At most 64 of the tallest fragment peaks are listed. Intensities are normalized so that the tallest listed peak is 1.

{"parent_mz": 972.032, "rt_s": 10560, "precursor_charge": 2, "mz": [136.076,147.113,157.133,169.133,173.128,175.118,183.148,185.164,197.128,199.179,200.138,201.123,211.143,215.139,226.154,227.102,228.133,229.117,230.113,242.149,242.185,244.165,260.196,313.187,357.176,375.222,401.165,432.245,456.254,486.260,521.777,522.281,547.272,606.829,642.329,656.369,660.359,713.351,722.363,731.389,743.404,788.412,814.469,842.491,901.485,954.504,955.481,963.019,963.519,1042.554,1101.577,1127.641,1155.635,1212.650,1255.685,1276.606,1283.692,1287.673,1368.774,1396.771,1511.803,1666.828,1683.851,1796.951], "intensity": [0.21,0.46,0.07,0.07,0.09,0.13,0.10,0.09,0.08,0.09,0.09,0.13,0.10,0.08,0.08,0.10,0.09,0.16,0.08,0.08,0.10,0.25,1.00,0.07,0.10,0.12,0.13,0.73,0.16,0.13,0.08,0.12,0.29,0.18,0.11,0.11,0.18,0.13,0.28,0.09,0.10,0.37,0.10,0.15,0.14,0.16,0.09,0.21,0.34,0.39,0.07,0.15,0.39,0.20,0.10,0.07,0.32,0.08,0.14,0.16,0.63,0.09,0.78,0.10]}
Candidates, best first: {"RGIESLSVEALGALDGDLK": "90%"}
Mods: none
Chemical formula: C83H143N23O30
Calculated monoisotopic mass: 1942.0371 Da
Explained intensity: 75%
Cleavages seen: 14 of 18
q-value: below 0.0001
From protein: creatine kinase (ckbb, Q8AY63)
Protein positions: 152-170
Measured neutral mass: 1942.049 Da
Residues the ladder does not order: R1-E4, S5-L6
Assigned peaks:
| m/z | ion |
|---|---|
| 147.113 | y1 |
| 173.128 | int SL-CO |
| 201.123 | int SL |
| 229.117 | int VE |
| 242.149 | int ALG |
| 242.185 | y2-H2O |
| 260.196 | y2 |
| 313.187 | int ALGA |
| 357.176 | int GALD |
| 375.222 | y3 |
| 401.165 | int LDGD |
| 432.245 | y4 |
| 456.254 | b4 |
| 486.260 | b9++ |
| 521.777 | b10++ |
| 547.272 | y5 |
| 606.829 | b12++ |
| 656.369 | b6 |
| 660.359 | y6 |
| 731.389 | y7 |
| 743.404 | b7 |
| 788.412 | y8 |
| 901.485 | y9 |
| 963.019 | parent-H2O++ |
| 963.519 | parent-NH3++ |
| 1042.554 | b10 |
| 1101.577 | y11 |
| 1127.641 | a11 |
| 1155.635 | b11 |
| 1212.650 | b12 |
| 1283.692 | b13 |
| 1287.673 | y13 |
| 1368.774 | a14 |
| 1396.771 | b14 |
| 1511.803 | b15 |
| 1666.828 | b17-NH3 |
| 1683.851 | b17 |
| 1796.951 | b18 |

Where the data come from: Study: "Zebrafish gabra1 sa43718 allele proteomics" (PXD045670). Sample: Danio rerio. Sample details: material: whole brain homogenate. The enzyme used for digestion was trypsin. Instrument for these spectra: Q Exactive.